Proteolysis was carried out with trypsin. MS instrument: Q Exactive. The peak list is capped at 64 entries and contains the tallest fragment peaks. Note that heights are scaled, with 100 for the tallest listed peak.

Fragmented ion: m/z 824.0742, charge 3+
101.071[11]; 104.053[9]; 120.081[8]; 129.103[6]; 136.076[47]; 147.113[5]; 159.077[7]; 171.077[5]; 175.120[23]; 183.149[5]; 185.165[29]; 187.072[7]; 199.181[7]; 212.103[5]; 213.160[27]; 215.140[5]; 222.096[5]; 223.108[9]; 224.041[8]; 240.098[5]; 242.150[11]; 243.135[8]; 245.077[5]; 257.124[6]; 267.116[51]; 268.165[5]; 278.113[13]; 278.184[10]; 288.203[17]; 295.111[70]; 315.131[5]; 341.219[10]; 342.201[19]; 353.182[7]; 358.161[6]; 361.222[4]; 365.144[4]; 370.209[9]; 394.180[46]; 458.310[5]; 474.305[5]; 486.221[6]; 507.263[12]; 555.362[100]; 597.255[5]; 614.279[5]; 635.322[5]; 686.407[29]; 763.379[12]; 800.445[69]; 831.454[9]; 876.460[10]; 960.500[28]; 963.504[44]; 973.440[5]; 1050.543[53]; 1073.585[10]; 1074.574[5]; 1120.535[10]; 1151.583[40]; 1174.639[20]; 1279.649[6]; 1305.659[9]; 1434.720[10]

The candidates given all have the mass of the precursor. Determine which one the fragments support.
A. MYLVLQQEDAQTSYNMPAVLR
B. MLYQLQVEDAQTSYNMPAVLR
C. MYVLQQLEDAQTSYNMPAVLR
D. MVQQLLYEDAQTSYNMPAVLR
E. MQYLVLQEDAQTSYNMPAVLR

The answer is C, MYVLQQLEDAQTSYNMPAVLR. Per candidate, the matched b and y ions number 15 for A, 13 for B, 18 for C, 13 for D and 14 for E.

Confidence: 99%
What each peak is:
* 101.071 = Imm-Q
* 104.053 = Imm-M
* 136.076 = Imm-Y
* 159.077 = int. DA-CO
* 175.120 = y1
* 185.165 = int. VL-CO
* 187.072 = int. DA
* 213.160 = int. VL
* 215.140 = int. LE-CO
* 242.150 = int. LQ
* 243.135 = int. LE
* 245.077 = int. ED
* 257.124 = int. QQ
* 267.116 = a2
* 268.165 = int. PAV
* 278.113 = int. YN
* 278.184 = y5²⁺
* 288.203 = y2
* 295.111 = b2
* 315.131 = int. DAQ
* 341.219 = int. VLQ
* 358.161 = int. LED
* 365.144 = int. SYN
* 370.209 = int. LQQ
* 394.180 = b3
* 458.310 = y4
* 486.221 = int. QLED
* 507.263 = b4
* 555.362 = y5
* 635.322 = b5
* 686.407 = y6
* 763.379 = b6
* 800.445 = y7
* 876.460 = b7
* 963.504 = y8
* 1050.543 = y9
* 1120.535 = b9
* 1151.583 = y10
* 1279.649 = y11